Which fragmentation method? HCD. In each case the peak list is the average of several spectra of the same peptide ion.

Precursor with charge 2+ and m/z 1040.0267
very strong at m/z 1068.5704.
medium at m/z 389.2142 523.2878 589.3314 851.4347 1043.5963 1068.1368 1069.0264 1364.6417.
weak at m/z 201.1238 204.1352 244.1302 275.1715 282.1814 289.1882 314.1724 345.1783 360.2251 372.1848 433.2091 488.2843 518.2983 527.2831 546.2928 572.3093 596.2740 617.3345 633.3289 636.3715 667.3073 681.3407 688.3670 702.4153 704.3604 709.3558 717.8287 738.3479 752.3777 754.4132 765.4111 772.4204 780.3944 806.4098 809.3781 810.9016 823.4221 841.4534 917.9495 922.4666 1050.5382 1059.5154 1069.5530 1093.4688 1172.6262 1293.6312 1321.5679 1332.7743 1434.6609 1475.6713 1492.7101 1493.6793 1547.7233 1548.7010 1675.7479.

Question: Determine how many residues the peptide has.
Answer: Length: 19 residues.

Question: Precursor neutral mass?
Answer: M = (m/z − 1.00728) × 2 = 2078.039 Da.

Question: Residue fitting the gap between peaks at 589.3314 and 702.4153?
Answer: Spacing 113.0839 -> leucine or isoleucine (L/I), residue mass 113.0841.

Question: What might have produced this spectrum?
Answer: {"VTVTDKQC[Dioxidation]EPMIITVNAGK": "99%"}

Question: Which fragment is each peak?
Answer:
201.1238,b2
204.1352,y2
275.1715,y3
282.1814,b3-H2O
372.1848,y4-NH3
389.2142,y4
488.2843,y5
572.3093,y6-NH3
589.3314,y6
702.4153,y7
754.4132,b7-H2O
772.4204,b7
1043.5963,y10
1172.6262,y11

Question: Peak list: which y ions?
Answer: y2, y3, y4, y5, y6, y7, y10 and y11.